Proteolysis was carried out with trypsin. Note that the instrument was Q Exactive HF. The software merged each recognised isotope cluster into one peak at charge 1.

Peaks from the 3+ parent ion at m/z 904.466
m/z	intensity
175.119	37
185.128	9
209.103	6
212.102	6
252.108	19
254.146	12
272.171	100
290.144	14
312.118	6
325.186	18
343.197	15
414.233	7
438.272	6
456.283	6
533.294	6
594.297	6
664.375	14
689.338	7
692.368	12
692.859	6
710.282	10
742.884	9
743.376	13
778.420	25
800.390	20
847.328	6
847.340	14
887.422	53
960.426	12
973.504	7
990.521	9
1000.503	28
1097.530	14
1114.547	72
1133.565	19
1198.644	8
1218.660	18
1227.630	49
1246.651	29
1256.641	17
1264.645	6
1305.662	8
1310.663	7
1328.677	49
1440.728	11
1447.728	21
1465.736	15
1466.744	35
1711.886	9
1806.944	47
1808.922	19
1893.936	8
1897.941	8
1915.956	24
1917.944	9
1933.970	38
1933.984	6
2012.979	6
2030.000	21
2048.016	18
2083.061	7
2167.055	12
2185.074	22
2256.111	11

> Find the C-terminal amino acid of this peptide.
Residue: arginine (R).

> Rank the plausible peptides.
LASALAHNPNSGLHTINLSGNPLEDR
Probability correct: 99%

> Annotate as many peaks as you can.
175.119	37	y1
185.128	9	b2
209.103	6	internal AH
212.102	6	internal NP
252.108	19	internal HN
254.146	12	b3-18
272.171	100	?
290.144	14	y2
312.118	6	?
325.186	18	b4-18
343.197	15	b4
414.233	7	?
438.272	6	b5-18
456.283	6	b5
533.294	6	?
594.297	6	?
664.375	14	b7
689.338	7	?
692.368	12	?
692.859	6	?
710.282	10	?
742.884	9	b15^2
743.376	13	?
778.420	25	b8
800.390	20	y7
847.328	6	?
847.340	14	?
887.422	53	y8
960.426	12	?
973.504	7	?
990.521	9	?
1000.503	28	y9
1097.530	14	y10-17
1114.547	72	y10
1133.565	19	b12
1198.644	8	?
1218.660	18	a13
1227.630	49	y11
1246.651	29	b13
1256.641	17	?
1264.645	6	?
1305.662	8	?
1310.663	7	y12-18
1328.677	49	y12
1440.728	11	?
1447.728	21	y13-18
1465.736	15	y13
1466.744	35	b15-18
1711.886	9	b17
1806.944	47	b18-18
1808.922	19	?
1893.936	8	?
1897.941	8	?
1915.956	24	y18-18
1917.944	9	?
1933.970	38	y18
1933.984	6	?
2012.979	6	?
2030.000	21	y19-18
2048.016	18	y19
2083.061	7	b21
2167.055	12	y20-18
2185.074	22	y20
2256.111	11	y21

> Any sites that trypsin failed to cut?
No missed cleavages.

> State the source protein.
Leucine-rich repeat-containing protein 16A (I79_008723, G3HDV7), residues 266 to 291; the same sequence is also encoded elsewhere (other genes: 3).

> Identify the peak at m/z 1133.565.
Assignment for m/z 1133.565: b12, i.e. the first 12 residues (LASALAHNPNSG), charge 1+.

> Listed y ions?
y1, y2, y7, y8, y9, y10, y11, y12, y13, y18, y19, y20 and y21.